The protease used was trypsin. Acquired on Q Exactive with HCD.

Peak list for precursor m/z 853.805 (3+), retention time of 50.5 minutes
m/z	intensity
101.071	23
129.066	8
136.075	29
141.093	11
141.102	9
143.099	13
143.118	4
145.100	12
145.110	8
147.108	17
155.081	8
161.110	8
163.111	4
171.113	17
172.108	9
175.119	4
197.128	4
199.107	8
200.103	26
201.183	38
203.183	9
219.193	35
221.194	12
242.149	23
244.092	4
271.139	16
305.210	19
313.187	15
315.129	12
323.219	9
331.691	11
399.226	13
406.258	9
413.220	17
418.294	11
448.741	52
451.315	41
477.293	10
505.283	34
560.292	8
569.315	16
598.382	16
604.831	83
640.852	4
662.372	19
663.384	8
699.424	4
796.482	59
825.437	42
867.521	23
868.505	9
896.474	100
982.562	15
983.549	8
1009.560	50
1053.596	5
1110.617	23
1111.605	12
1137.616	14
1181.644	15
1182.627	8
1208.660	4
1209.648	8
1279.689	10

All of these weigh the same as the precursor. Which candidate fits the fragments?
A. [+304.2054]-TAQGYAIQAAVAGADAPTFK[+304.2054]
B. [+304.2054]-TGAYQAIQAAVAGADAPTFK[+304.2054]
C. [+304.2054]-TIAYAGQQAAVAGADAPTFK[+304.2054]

(A)

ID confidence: 0.99
Ion assignments:
* 896.474 = b6
* 796.482 = y4
* 1009.560 = b7
* 825.437 = b5
* 451.315 = y1
* 136.075 = imm Y
* 200.103 = internal AQ
* 242.149 = internal IQ
* 1110.617 = y8
* 101.071 = imm Q
* 867.521 = y5
* 662.372 = b4
* 305.210 = whole tag
* 171.113 = internal AV
* 271.139 = internal QAA
* 598.382 = y2
* 313.187 = internal AIQ
* 982.562 = y6
* 1181.644 = y9
* 1137.616 = b8
* 315.129 = internal AGAD
* 477.293 = b2
* 1279.689 = b10
* 172.108 = internal AQ-CO
* 406.258 = b1
* 129.066 = internal AG
* 199.107 = internal PT
* 1053.596 = y7
* 640.852 = y10^2
* 244.092 = internal GAD
* 1208.660 = b9
* 699.424 = y3
* 143.118 = internal AV-CO